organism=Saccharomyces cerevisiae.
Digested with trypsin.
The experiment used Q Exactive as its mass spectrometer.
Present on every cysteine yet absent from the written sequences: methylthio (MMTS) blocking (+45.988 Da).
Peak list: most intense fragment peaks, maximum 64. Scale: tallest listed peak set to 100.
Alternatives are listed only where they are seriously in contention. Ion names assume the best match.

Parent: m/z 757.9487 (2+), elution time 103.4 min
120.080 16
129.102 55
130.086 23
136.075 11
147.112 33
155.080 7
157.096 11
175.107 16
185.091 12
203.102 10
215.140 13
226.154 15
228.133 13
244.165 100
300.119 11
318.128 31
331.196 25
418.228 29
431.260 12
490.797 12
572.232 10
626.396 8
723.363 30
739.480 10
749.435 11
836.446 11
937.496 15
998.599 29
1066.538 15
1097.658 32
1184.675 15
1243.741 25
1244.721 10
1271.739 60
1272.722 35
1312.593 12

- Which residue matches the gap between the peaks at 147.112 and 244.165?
  Delta = 97.053; match: proline (P) (residue mass 97.053).

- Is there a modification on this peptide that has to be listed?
  Negative.

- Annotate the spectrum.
  y1 at 147.112; y2 at 244.165; y3 at 331.196; y4 at 418.228; b6 at 626.396; b7 at 739.480; b10 at 998.599; b11 at 1097.658; b13 at 1271.739; y1-H2O at 129.102; y1-NH3 at 130.086; y2-H2O at 226.154; b10-H2O++ at 490.797; a13 at 1243.741; precursor-NH3++ at 749.435; int SP-CO at 157.096; int SP at 185.091; int TI at 215.140

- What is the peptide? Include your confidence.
  RATILALTSAVSSPK
Match confidence: almost certain
Other possibilities: none

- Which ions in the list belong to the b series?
  b6, b7, b10, b11 and b13.

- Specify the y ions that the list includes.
  y1, y2, y3 and y4.

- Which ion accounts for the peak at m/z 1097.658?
  Ion: b11. m/z: 1097.658. Corresponds to the first 11 residues (RATILALTSAV), charge 1+.

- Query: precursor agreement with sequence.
  Theory gives m/z 757.9487; the error is then 0.0 ppm.